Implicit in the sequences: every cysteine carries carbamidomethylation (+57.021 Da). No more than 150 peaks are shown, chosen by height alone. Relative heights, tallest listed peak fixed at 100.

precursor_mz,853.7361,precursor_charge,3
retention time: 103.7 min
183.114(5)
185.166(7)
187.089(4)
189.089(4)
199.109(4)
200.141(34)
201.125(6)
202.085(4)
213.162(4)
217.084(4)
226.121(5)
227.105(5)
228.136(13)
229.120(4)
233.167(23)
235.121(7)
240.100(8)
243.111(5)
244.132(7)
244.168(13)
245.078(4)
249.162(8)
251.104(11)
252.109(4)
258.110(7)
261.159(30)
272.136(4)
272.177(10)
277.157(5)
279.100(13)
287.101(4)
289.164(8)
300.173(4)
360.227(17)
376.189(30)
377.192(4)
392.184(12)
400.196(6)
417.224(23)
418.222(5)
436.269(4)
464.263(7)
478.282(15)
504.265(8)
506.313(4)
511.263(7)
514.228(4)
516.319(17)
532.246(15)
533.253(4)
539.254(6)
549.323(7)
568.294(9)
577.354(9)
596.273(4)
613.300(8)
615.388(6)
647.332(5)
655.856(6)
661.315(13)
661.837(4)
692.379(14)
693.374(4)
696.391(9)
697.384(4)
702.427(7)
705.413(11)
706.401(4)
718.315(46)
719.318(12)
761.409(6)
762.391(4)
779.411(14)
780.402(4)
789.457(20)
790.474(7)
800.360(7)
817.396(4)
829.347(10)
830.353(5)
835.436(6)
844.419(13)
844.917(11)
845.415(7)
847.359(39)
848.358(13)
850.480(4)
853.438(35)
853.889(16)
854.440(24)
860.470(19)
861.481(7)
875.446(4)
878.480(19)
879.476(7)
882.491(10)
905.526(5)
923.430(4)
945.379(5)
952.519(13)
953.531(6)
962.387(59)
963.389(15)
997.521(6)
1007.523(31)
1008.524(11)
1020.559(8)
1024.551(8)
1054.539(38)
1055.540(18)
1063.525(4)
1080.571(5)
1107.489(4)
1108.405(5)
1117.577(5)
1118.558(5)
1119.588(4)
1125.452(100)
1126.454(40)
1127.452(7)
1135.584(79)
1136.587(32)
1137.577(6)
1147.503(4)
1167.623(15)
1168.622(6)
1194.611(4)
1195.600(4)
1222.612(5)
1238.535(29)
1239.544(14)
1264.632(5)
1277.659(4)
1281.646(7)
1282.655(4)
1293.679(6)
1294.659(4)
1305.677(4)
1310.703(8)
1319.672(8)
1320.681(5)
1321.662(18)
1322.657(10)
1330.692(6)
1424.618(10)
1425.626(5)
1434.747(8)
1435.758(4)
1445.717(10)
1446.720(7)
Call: LVNHLDSVEQWLYDEGEDQNR - 0.99
Modified residues: none | Share of listed intensity explained: 53% | Backbone bonds with an ion: 16 of 20 | Order taken from the database: L1-V2, N3-H4, G16-E17, N20-R21
Annotated peaks: 289.164 y2+; 417.224 y3+; 532.246 y4+; 718.315 y6+; 847.359 y7+; 962.387 y8+; 1125.452 y9+; 1238.535 y10+; 1424.618 y11+; 213.162 b2+; 464.263 b4+; 577.354 b5+; 692.379 b6+; 779.411 b7+; 878.480 b8+; 1007.523 b9+; 504.265 b9++; 1135.584 b10+; 568.294 b10++; 1321.662 b11+; 1434.747 b12+; 272.136 y2-NH3+; 400.196 y3-NH3+; 829.347 y7-H2O+; 860.470 b8-H2O+; 1117.577 b10-H2O+; 1118.558 b10-NH3+; 185.166 a2+; 436.269 a4+; 850.480 a8+; 201.125 internal LD-CO; 217.084 internal DE-CO; 229.120 internal LD; 240.100 internal EQ-H2O; 243.111 internal QN; 245.078 internal DE; 249.162 internal LY-CO; 251.104 internal YD-CO; 252.109 internal NH; 258.110 internal EQ; 272.177 internal WL-CO; 277.157 internal LY; 279.100 internal YD; 300.173 internal WL; 392.184 internal LYD; 533.253 y4+ 13C; 719.318 y6+ 13C; 830.353 y7-H2O+ 13C; 848.358 y7+ 13C; 861.481 b8-H2O+ 13C; 879.476 b8+ 13C; 963.389 y8+ 13C; 1008.524 b9+ 13C; 1126.454 y9+ 13C; 1127.452 y9+ 13C2; 1136.587 b10+ 13C; 1239.544 y10+ 13C; 1322.657 b11+ 13C; 1425.626 y11+ 13C; 1435.758 b12+ 13C
Another precursor seems to contribute: NIDGNVGFMDTLSNQYSSVGVVNK, 3+, precursor 853.41. Ions: 228.136 b2+; 261.159 y2+; 360.227 y3+; 514.228 b5+; 516.319 y5+; 613.300 b6+; 615.388 y6+; 789.457 y8+; 952.519 y9+; 1080.571 y10+; 1281.646 y12+

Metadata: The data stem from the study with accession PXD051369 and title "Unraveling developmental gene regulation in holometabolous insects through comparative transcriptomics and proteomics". organism=Bombyx mori. Sample conditions: material: whole animal; time: egg, freshly laid (white); stage: egg. Digestion was done with trypsin. Mass spectrometer: Orbitrap Exploris 480. Fragmentation method: HCD.